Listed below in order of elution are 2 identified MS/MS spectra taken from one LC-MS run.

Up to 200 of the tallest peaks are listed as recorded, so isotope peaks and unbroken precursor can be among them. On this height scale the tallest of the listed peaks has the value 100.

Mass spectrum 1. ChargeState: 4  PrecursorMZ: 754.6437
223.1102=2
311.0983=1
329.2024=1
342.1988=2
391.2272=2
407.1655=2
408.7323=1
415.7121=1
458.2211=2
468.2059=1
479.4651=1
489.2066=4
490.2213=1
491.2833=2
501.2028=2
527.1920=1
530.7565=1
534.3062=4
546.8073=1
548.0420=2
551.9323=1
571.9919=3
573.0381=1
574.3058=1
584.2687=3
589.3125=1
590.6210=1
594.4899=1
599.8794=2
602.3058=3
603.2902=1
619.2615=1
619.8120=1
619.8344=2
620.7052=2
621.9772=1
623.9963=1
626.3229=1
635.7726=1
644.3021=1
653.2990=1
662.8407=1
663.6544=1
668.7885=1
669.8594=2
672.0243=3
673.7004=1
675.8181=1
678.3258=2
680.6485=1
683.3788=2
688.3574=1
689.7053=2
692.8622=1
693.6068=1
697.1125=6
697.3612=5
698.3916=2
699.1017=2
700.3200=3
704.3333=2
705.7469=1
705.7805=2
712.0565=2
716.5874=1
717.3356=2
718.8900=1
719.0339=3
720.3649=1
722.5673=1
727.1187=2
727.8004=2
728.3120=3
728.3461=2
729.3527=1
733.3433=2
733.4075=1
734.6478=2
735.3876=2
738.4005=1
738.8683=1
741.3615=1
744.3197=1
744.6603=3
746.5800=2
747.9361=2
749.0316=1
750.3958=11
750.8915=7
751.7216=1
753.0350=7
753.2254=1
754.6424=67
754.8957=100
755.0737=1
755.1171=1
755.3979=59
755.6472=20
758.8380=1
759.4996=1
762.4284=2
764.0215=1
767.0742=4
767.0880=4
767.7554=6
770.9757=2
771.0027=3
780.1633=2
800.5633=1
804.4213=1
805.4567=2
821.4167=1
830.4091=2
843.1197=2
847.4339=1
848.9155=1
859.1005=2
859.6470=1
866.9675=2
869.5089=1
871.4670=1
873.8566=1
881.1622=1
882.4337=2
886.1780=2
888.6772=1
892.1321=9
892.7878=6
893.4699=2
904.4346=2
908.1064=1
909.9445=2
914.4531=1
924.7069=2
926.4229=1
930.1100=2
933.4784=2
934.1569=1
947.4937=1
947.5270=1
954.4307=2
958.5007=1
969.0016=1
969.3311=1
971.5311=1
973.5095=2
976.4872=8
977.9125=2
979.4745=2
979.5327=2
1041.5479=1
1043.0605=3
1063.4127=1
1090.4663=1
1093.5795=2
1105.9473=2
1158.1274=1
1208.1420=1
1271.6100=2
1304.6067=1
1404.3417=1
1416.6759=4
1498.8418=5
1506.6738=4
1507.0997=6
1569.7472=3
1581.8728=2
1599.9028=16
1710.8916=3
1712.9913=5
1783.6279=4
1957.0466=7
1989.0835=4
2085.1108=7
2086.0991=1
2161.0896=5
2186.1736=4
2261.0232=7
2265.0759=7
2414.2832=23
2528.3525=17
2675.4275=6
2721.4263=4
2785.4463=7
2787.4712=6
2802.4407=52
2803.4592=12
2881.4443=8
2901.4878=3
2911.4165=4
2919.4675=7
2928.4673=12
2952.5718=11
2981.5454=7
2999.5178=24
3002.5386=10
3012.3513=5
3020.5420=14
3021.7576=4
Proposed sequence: VNQM(ox)LDLTQDEITATEKLNLPFGRPR [0.90]
Bonds covered: 11 of 25; Protein match: Ectonucleotide pyrophosphatase/phosphodiesterase family member 3 (ENPP3, P15396); Observed mass: 3014.546 Da
Peak identities: 489.21 b4, 574.31 a5, 602.31 b5, 717.34 b6, 750.40 precursor-NH3++++, 754.64 precursor++++, 754.90 precursor++++ 13C, 767.09 y20+++, 830.41 b7, 843.12 y22+++, 892.13 y23+++, 1043.06 y18++, 1093.58 y19++, 1416.68 b12, 1498.84 y13, 1581.87 y14-H2O, 1599.90 y14, 1712.99 y15, 1957.05 y17, 2085.11 y18, 2086.10 y18 13C, 2186.17 y19, 2414.28 y21, 2785.45 y24-NH3, 2802.44 y24, 2803.46 y24 13C

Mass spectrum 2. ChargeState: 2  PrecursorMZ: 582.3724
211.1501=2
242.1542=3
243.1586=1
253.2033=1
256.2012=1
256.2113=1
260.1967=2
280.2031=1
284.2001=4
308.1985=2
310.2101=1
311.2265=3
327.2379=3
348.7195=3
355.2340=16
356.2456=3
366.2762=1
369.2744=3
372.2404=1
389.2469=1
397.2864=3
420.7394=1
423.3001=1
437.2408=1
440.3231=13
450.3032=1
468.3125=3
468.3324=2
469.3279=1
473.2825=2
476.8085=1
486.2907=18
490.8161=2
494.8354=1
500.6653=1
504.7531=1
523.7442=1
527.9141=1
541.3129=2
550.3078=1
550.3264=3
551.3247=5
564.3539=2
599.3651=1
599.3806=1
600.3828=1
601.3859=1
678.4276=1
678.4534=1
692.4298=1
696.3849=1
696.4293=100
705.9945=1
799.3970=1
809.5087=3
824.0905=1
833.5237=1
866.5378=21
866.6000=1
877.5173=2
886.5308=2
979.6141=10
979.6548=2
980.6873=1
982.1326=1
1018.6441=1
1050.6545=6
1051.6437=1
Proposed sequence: IALGIPLPEIK [0.99]
Bonds covered: 8 of 10; Protein match: Carbamoyl-phosphate synthase [ammonia], mitochondrial (CPS1, A0AAA9S1Z9); Observed mass: 1162.730 Da
Peak identities: 260.20 y2, 280.20 b3-H2O, 308.20 PLP internal, 327.24 a4, 348.72 y6++, 355.23 b4, 437.24 PLPE internal, 440.32 a5, 450.30 b5-H2O, 468.31 b5, 486.29 y4, 550.33 PLPEI internal, 599.37 y5, 678.43 y6-H2O, 678.45 b7, 696.43 y6, 809.51 y7, 866.54 y8, 886.53 b9-H2O, 979.61 y9, 1050.65 y10

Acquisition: Taxon: Bos taurus. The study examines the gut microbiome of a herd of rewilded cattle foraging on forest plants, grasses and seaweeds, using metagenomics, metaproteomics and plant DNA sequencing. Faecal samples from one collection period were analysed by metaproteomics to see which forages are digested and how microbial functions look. Recorded for this sample: material: feces; setting: rewilded free-ranging herd, forest and coastal foraging; extract: microbial cell protein, in-gel tryptic digest. The protease used was trypsin. Which instrument? timsTOF Pro.